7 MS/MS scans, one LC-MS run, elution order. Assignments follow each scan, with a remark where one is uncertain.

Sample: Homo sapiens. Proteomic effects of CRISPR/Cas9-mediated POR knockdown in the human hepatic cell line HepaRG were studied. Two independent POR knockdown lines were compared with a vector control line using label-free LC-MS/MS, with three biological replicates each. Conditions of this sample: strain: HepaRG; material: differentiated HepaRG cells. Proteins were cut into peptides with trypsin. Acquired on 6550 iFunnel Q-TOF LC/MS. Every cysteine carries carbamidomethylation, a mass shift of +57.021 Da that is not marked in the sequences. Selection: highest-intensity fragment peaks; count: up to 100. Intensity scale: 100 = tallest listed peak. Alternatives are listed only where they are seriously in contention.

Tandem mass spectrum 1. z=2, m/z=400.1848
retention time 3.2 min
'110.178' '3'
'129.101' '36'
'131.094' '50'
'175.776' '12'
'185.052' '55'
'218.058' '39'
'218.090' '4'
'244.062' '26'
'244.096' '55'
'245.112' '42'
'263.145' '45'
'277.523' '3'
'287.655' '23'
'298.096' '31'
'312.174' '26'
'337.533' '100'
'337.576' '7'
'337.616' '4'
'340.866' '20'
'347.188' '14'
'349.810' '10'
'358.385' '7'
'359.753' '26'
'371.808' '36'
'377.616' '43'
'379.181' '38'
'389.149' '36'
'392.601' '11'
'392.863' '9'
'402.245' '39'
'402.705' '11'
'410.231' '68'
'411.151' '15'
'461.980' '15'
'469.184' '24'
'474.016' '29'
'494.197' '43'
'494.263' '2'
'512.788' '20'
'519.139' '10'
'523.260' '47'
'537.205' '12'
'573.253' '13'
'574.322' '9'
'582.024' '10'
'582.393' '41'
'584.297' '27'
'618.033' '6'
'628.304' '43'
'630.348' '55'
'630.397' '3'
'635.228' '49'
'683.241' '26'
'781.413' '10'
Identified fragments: no assignments
Peptide matches: unassigned

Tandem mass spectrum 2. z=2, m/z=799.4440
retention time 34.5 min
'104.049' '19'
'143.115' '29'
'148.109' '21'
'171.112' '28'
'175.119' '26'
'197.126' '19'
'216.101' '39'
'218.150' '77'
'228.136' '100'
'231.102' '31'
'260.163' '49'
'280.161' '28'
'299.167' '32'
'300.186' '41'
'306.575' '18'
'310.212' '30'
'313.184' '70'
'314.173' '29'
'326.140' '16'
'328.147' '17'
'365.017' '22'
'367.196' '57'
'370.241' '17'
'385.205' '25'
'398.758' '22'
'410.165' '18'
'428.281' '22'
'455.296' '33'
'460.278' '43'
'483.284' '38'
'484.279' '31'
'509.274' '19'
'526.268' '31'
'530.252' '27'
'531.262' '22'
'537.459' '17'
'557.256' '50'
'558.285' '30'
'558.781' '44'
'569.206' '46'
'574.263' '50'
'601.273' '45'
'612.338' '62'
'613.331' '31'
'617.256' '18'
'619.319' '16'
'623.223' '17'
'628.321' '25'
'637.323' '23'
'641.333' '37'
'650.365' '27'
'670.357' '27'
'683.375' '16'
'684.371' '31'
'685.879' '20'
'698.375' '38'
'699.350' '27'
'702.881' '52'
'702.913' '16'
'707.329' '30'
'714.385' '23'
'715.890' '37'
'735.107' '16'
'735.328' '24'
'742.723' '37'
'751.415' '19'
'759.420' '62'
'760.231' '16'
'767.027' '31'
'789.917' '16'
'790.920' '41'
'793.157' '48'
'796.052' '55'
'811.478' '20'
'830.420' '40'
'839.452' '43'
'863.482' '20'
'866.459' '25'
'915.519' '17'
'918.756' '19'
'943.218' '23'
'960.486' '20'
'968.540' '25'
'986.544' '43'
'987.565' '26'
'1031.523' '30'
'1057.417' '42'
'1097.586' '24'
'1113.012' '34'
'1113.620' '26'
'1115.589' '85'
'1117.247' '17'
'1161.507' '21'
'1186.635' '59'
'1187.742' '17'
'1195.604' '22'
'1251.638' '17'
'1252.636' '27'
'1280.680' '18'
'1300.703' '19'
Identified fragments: {"y2 +AK": 218.150, "y4 +EI": 460.278, "y7 +GLE": 759.420, "y9 +GV": 915.519, "y10 +A": 986.544, "y11 +E": 1115.589, "y12 +A": 1186.635, "y13^2+ +L": 650.365, "y14^2+ +A": 685.879, "y15^2+ +G": 714.385, "b2 +VA": 171.112, "b3 +G": 228.136, "b4 +A": 299.167, "b6 +LA": 483.284, "b7 +E": 612.338, "b8 +A": 683.375, "b10 +GV": 839.452, "y10-H2O": 968.540, "y11-H2O": 1097.586, "a2": 143.115, "a6": 455.296, "p-NH3^2+": 790.920, "int AGAL": 313.184, "int LAE": 314.173, "int ALAE": 385.205}
Peptide matches: {"VAGALAEAGVGLEEIAK": "99%"}
Chemical formula: C70H120N18O24 | Mass error: +0.7 ppm | Backbone bonds with an ion: 10 of 16 | Species: Homo sapiens

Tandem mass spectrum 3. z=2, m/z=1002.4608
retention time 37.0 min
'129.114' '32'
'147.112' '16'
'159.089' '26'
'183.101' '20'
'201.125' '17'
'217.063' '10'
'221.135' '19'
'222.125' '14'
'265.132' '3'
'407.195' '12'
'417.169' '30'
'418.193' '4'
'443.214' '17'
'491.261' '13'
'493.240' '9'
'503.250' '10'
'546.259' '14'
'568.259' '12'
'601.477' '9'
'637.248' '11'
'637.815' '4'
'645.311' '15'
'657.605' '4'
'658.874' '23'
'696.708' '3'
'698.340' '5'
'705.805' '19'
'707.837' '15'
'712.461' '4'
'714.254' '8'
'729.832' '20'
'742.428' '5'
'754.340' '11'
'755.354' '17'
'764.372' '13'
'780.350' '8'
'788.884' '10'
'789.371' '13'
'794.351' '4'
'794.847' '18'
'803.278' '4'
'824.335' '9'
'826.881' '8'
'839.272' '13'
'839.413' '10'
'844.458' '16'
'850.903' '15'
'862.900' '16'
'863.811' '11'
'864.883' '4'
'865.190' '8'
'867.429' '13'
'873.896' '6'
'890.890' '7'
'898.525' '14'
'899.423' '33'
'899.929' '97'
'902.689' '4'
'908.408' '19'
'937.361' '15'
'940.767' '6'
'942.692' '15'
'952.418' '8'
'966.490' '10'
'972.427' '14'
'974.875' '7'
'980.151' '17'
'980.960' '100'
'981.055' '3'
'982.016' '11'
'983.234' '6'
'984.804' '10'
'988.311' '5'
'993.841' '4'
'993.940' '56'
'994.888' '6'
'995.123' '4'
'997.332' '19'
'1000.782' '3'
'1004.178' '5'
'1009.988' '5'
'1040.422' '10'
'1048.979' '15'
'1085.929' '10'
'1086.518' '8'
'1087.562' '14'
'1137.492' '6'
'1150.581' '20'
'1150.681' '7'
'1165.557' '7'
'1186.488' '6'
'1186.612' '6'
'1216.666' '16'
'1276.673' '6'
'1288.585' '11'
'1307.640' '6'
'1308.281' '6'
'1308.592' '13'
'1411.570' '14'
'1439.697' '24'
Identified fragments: no assignments
Peptide matches: unassigned

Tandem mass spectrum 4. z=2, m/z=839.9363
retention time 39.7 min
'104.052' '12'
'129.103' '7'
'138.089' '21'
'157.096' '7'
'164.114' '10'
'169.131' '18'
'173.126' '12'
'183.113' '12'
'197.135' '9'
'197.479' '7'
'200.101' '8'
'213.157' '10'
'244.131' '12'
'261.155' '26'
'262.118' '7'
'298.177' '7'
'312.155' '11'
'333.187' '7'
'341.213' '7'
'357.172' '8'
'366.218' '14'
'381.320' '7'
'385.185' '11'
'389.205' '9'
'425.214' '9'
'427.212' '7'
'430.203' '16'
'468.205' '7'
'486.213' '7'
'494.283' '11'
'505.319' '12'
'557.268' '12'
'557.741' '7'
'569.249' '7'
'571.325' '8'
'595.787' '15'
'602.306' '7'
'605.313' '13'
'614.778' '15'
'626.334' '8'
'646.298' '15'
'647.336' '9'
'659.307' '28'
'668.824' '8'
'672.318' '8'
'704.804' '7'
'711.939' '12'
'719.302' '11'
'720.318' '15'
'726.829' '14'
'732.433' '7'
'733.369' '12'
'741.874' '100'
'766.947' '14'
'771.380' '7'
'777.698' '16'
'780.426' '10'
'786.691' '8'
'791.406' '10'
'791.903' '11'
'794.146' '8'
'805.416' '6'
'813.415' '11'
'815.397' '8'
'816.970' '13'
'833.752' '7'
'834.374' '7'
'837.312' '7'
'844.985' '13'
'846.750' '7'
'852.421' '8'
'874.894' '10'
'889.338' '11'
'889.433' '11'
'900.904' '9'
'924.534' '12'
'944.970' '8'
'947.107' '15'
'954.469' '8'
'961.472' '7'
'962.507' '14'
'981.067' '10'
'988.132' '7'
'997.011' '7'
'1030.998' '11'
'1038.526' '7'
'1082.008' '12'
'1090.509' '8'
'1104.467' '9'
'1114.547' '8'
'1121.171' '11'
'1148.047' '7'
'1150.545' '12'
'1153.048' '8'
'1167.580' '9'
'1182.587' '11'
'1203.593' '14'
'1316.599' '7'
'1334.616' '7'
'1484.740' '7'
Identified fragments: no assignments
Peptide matches: unknown

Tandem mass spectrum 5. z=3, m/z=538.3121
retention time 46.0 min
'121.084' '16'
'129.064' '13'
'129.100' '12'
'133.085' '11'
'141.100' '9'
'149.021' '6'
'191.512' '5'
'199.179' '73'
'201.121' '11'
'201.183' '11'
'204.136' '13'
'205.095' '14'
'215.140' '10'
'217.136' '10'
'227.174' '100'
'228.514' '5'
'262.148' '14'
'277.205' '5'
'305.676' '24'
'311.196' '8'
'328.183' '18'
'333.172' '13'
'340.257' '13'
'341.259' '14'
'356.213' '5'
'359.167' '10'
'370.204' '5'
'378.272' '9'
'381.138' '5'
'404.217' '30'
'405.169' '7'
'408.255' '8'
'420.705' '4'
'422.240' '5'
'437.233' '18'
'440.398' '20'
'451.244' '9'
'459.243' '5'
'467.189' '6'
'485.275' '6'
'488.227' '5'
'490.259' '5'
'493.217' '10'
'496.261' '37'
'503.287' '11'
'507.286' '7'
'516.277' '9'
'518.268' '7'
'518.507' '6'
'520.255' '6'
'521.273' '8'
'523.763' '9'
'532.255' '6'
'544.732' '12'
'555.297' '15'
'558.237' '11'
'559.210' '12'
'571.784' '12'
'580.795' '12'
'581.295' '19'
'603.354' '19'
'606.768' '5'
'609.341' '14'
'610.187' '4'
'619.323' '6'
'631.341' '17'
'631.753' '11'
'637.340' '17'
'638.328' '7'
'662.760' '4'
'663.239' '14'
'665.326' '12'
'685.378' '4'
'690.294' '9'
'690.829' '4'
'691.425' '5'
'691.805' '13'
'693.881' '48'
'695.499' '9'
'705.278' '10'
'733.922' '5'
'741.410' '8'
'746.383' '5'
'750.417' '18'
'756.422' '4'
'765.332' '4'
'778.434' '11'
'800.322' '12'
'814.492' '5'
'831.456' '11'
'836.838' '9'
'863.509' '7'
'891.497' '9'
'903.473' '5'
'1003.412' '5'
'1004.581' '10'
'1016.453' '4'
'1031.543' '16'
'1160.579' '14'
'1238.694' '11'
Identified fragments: {"y2 +SR": 262.148, "y4 +PH": 496.261, "y5 +L": 609.341, "y6 +F": 756.422, "y7 +F": 903.473, "y8 +Q": 1031.543, "y8^2+": 516.277, "y9 +E": 1160.579, "y9^2+": 580.795, "y10^2+ +L": 637.340, "y11^2+ +L": 693.881, "y12^2+ +L": 750.417, "b2 +IL": 227.174, "b3 +L": 340.257, "b8": 1004.581, "y6-NH3^2+": 370.204, "y9-H2O^2+": 571.784, "y11-NH3^2+": 685.378, "y12-H2O^2+": 741.410, "a2": 199.179}
Peptide matches: {"ILLLEQFFLPHSR": "99%"}
Chemical formula: C78H121N19O18 | Mass error: +0.5 ppm | Backbone bonds with an ion: 10 of 12 | Species: Homo sapiens

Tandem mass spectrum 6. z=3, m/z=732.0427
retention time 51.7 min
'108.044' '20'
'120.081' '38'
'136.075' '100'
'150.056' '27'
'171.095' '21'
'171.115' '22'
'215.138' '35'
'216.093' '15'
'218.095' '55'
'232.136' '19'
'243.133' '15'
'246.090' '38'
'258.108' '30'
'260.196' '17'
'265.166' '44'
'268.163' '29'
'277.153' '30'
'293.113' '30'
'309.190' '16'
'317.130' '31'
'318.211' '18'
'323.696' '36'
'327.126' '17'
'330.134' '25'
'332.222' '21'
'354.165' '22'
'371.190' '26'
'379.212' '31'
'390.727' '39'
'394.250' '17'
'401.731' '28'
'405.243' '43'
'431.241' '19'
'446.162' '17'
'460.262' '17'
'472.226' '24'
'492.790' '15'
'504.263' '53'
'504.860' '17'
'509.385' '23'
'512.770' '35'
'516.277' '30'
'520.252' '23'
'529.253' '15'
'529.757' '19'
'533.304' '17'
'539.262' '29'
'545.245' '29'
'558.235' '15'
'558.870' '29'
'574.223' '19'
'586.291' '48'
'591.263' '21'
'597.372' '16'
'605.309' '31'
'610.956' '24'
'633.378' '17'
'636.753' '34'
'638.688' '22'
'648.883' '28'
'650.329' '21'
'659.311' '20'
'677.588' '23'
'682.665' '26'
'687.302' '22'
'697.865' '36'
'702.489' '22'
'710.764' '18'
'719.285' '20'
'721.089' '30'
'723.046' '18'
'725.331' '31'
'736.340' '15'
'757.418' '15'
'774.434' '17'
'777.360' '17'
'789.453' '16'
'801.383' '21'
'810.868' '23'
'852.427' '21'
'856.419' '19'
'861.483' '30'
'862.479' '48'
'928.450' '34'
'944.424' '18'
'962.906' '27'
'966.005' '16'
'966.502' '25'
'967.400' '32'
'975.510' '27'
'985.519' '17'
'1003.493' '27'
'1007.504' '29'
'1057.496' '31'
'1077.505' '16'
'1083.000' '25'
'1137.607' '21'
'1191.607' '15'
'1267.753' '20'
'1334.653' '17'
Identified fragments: no assignments
Peptide matches: not identified

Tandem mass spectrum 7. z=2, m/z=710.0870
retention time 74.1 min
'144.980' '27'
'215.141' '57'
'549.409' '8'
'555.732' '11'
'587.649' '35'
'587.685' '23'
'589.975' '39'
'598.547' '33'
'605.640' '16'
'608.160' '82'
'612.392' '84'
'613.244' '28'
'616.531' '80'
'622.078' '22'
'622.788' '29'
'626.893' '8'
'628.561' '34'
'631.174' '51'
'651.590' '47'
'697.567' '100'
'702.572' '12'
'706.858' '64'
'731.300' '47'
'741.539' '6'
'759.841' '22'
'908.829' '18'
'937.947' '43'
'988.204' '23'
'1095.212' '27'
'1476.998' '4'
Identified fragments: no assignments
Peptide matches: not identified